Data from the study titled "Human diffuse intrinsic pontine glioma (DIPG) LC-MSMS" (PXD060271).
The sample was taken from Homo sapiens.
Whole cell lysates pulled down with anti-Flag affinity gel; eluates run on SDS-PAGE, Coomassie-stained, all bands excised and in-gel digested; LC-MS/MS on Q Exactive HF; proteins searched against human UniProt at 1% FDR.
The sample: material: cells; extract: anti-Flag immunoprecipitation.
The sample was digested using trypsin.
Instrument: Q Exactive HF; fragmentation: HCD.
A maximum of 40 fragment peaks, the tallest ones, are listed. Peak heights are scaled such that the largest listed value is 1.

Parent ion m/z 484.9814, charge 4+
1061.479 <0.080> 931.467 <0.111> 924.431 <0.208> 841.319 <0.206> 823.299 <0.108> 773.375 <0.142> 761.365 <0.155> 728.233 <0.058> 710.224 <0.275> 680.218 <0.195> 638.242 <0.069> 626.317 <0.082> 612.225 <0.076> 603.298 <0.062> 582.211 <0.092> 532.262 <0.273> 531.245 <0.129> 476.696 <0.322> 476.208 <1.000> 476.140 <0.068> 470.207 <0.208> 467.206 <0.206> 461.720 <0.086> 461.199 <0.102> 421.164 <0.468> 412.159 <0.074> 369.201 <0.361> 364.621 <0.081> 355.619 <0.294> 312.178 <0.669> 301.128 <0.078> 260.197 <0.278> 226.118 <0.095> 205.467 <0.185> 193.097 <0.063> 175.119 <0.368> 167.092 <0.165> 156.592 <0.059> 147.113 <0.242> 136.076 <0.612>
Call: DKQGYNAVHYSAAYGHR
Certainty: confident
Chemical formula: C85H121N27O26
Calculated mass: 1935.8976 Da
Mass error: -0.6 ppm
Explained intensity: 37%
Bond coverage: 8 of 16
Protein match: Serine/threonine-protein phosphatase 6 regulatory ankyrin repeat subunit A (ANKRD28, O15084)
Species: Homo sapiens
Annotated peaks:
y_1 +R 175.119
y_2 +H 312.178
y_2++ 156.592
y_3 +G 369.201
y_4 +Y 532.262
y_5 +A 603.298
y_7 +SA 761.365
y_8 +Y 924.431
y_9 +H 1061.479
y_9++ 531.245
b_2-H2O 226.118
imm. Y 136.076